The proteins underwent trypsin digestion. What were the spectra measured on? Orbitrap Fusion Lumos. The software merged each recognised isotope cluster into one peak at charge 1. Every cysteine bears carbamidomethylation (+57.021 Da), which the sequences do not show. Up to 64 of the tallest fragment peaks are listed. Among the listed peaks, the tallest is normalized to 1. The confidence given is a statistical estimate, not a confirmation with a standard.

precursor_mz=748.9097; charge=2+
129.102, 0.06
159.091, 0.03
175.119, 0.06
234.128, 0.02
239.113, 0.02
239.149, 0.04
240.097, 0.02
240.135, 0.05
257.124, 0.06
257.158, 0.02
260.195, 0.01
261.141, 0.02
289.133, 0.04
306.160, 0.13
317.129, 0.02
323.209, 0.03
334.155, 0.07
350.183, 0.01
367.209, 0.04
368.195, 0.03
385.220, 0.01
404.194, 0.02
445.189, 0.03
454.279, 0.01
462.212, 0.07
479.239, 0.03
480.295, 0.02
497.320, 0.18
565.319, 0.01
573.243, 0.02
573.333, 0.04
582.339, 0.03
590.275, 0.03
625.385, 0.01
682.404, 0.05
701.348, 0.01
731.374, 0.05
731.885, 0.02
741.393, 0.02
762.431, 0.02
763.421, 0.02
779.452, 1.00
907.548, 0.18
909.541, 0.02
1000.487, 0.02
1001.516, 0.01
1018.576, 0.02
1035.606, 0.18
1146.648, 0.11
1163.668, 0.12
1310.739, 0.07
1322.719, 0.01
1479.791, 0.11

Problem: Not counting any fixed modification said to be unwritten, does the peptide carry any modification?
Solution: No modifications to list.

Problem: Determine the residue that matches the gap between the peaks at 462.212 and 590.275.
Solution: Taking the difference yields 128.063, in agreement with glutamine (Q), residue mass 128.059.

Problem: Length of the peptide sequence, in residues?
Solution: Peptide length = 12 residues.

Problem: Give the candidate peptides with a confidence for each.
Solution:
1. WFQQKPGQPPKR [0.99]

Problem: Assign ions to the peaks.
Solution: 175.119 y1 +R | 497.320 y4 +PPK | 625.385 y5 +Q | 682.404 y6 +G | 779.452 y7 +P | 907.548 y8 +K | 454.279 y8^2 | 1035.606 y9 +Q | 1163.668 y10 +Q | 582.339 y10^2 | 1310.739 y11 +F | 334.155 b2 +WF | 462.212 b3 +Q | 590.275 b4 +Q | 1000.487 b8 | 1322.719 b11 +PPK | 480.295 y4-NH3 | 762.431 y7-NH3 | 1018.576 y9-NH3 | 1146.648 y10-NH3 | 445.189 b3-NH3 | 573.243 b4-NH3 | 701.348 b5-NH3 | 306.160 a2 | 257.124 int QQ | 323.209 int PPK | 385.220 int QQK | 404.194 int FQQ | 159.091 imm. W

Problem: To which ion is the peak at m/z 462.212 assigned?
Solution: The ion observed at m/z 462.212 is b3. It represents the first 3 residues (WFQ), charge 1+.